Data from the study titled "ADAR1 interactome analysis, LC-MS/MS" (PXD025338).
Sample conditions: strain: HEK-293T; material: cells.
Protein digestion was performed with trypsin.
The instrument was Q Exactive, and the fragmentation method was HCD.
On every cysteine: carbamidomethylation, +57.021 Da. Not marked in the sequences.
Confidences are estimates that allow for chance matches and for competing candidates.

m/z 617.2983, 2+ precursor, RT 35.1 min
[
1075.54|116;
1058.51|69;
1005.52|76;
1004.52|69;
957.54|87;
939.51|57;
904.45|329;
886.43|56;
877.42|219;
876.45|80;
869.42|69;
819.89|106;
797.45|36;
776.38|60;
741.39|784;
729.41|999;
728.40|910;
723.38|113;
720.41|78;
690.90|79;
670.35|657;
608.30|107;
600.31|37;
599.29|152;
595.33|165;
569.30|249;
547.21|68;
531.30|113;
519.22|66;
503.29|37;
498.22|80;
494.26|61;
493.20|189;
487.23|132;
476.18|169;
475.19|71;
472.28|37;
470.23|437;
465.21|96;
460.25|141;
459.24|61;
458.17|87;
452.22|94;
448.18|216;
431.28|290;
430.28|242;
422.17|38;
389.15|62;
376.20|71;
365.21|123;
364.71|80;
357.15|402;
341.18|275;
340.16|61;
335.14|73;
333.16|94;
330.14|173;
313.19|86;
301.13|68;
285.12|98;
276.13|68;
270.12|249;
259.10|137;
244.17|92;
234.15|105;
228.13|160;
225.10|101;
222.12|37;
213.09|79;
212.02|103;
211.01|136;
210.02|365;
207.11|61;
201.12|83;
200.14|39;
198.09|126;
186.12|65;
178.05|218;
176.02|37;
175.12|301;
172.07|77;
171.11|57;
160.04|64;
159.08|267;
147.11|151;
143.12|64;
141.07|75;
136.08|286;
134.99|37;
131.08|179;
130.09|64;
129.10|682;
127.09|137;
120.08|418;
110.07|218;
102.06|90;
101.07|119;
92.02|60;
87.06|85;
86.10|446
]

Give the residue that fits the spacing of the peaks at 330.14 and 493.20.
The difference is 163.06, which corresponds to tyrosine (Y), residue mass 163.06.

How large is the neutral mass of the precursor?
The calculation (m/z − 1.00728) × 2 returns 1232.582 Da.

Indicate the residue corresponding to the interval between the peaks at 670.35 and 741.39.
The gap amounts to 71.04; the matching residue is alanine (A) at residue mass 71.04.

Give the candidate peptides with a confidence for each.
* ASGNYATVISHN (confidence 0.99)

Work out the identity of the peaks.
y7: 741.39
y6: 670.35
imm. L/I: 86.10
y4: 470.23
y3: 357.15
y8: 904.45
imm. Y: 136.08
b2: 159.08
y2: 270.12
y5: 569.30
imm. H: 110.07
b5: 493.20
a2: 131.08
b4: 330.14
b5-NH3: 476.18
SGN internal: 259.10
b3-H2O: 198.09
y7-H2O: 723.38
a5: 465.21
y4-H2O: 452.22
imm. N: 87.06
b2-H2O: 141.07
GNY internal: 335.14
b5-H2O: 475.19
b6-NH3: 547.21
SGNY internal: 422.17

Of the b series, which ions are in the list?
b2, b4 and b5.

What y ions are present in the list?
y2, y3, y4, y5, y6, y7 and y8.

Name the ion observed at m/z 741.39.
m/z 741.39 is identified as y7, representing the last 7 residues (ATVISHN), charge 1+.

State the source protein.
Large ribosomal subunit protein uL2 (RPL8, P62917), residues 129 to 140.